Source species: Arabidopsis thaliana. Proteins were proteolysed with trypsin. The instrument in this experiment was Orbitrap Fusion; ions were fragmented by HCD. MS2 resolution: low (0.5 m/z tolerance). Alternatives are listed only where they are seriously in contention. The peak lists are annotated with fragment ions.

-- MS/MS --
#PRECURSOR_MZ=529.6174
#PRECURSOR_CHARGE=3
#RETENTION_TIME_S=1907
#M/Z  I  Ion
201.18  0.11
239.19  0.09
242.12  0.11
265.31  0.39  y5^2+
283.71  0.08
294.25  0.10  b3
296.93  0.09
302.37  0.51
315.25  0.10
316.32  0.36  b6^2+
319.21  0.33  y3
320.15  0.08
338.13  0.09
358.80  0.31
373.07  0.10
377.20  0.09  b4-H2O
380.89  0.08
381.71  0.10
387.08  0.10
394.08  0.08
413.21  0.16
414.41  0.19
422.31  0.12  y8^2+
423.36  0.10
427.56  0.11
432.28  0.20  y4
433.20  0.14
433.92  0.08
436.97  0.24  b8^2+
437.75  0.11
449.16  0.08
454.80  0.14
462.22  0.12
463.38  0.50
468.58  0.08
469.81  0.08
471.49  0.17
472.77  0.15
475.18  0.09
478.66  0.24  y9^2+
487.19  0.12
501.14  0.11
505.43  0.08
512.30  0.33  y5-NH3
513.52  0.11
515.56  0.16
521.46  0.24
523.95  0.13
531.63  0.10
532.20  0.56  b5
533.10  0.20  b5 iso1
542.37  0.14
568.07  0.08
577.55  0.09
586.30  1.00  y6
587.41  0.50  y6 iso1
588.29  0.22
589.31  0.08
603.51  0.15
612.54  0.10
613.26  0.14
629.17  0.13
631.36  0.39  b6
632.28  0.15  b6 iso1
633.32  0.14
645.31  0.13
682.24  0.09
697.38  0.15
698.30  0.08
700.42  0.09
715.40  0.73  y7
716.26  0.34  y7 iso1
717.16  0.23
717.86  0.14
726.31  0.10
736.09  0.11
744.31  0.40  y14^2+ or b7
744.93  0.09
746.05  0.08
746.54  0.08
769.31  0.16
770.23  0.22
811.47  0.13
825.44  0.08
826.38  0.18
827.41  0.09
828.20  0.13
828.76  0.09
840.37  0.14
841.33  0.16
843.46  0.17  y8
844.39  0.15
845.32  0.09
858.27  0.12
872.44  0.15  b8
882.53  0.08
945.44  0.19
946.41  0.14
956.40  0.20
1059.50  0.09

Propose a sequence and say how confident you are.
VGHTHVLQEGPLSGR (0.99)